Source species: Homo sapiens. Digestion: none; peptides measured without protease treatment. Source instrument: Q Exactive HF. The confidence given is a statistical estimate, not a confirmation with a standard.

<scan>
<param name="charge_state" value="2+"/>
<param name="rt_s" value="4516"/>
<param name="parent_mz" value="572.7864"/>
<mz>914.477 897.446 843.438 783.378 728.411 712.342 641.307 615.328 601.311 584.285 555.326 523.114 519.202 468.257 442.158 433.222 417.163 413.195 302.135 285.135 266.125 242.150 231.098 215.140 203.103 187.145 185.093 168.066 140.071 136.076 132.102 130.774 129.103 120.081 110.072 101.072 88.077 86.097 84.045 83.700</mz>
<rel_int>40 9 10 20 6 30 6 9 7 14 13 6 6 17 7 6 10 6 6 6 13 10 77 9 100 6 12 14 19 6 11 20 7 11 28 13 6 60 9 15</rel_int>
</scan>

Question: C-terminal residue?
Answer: Leucine or isoleucine, i.e. L/I.

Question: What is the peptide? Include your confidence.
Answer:
1. TEADIFHQAL: firm

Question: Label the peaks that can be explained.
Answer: 84.045 -> imm. E-H2O, 86.097 -> imm. L/I, 101.072 -> imm. Q, 110.072 -> imm. H, 120.081 -> imm. F, 132.102 -> y_1, 203.103 -> a_2, 231.098 -> b_2, 266.125 -> int. HQ, 285.135 -> int. FH, 302.135 -> b_3, 413.195 -> int. FHQ, 417.163 -> b_4, 468.257 -> y_4, 615.328 -> y_5, 728.411 -> y_6, 843.438 -> y_7, 897.446 -> y_8-NH3, 914.477 -> y_8

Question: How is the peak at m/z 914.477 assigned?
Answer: The peak at m/z 914.477 is the ion y_8, which here means the last 8 residues (ADIFHQAL), charge 1+.

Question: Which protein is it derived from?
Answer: Dedicator of cytokinesis protein 11 (DOCK11, Q5JSL3), residues 1386 to 1395.